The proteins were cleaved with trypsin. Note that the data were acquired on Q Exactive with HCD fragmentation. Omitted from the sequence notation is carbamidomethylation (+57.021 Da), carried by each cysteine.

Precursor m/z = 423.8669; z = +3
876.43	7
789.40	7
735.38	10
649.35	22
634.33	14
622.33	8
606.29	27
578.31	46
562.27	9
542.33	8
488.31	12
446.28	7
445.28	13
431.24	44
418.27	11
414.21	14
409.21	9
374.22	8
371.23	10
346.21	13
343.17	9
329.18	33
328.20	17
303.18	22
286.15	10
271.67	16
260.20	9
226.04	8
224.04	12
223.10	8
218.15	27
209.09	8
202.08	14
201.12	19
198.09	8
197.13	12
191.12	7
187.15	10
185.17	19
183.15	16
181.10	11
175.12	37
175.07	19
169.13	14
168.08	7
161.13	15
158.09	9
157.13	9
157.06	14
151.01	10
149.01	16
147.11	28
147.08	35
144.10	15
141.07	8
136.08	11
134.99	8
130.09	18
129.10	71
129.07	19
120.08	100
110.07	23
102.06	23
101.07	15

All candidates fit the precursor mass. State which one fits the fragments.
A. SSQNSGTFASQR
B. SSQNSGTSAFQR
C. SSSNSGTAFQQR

C fits best. Matched ions (b and y): 3 for A, 3 for B and 6 for C.

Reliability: 0.99
What each peak is: 175.12 = y1+; 303.18 = y2+; 431.24 = y3+; 578.31 = y4+; 649.35 = y5+; 175.07 = b2+; 158.09 = y1-NH3+; 286.15 = y2-NH3+; 414.21 = y3-NH3+; 789.40 = y7-H2O+; 876.43 = y8-H2O+; 157.06 = b2-H2O+; 147.08 = a2+; 101.07 = imm. Q; 120.08 = imm. F